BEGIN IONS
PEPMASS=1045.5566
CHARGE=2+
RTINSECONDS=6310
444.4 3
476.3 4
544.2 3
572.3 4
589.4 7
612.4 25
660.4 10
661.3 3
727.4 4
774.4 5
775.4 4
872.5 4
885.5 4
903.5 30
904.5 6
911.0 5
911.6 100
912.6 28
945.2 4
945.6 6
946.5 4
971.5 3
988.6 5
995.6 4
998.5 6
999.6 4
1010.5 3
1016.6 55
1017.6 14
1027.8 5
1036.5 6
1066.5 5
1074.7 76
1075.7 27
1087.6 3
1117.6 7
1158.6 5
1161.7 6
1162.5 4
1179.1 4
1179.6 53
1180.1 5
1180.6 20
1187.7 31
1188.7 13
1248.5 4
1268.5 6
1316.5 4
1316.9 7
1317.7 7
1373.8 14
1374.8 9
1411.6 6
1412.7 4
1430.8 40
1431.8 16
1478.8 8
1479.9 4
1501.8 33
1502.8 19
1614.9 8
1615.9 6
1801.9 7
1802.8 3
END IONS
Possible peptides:
1. YLAQIAGGEIYPSDPLLAAK (very strong)
Chemical formula: C97H152N22O29
Monoisotopic mass: 2089.1096 Da
Error: -5.2 ppm
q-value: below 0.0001
Protein: Glutathione transferase (AB1Y20_008633, A0AB34IUG0)
Residues: 86-105
Measured neutral mass: 2089.099 Da
Order taken from the database: Y1-Q4, P12-S13, P15-L17, A18-K20
Explained peaks:
911.6  y9
1074.7  y10
1016.6  b10
1179.6  b11
1430.8  y14
1501.8  y15
1187.7  y11
903.5  b9
912.6  y9 iso1
1075.7  y10 iso1
612.4  y6
1502.8  y15 iso1
1431.8  y14 iso1
1373.8  y13
1017.6  b10 iso1
1188.7  y11 iso1
660.4  b6
1374.8  y13 iso1
1614.9  y16
1478.8  b14
1801.9  b17
589.4  b5
1615.9  y16 iso1
998.5  b10-H2O
904.5  b9 iso1
1161.7  b11-H2O
774.4  b8
988.6  a10
1479.9  b14 iso1
476.3  b4
572.3  b5-NH3
1162.5  b11-H2O iso1
885.5  b9-H2O
727.4  y7
1802.8  b17 iso1
661.3  b6 iso1

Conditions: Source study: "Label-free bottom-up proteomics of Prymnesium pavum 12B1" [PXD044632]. The sample originates from Prymnesium parvum. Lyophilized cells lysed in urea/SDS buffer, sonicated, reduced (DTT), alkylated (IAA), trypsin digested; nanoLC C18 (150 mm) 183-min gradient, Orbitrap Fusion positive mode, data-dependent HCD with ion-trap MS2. The sample: strain: 12B1; material: lyophilized cell pellet; extract: tryptic peptides (urea/SDS lysate). Peptides were produced with trypsin as the protease. MS instrument: Orbitrap Fusion | fragmentation: CID. Fragment masses are of low resolution, good to about 0.5 m/z.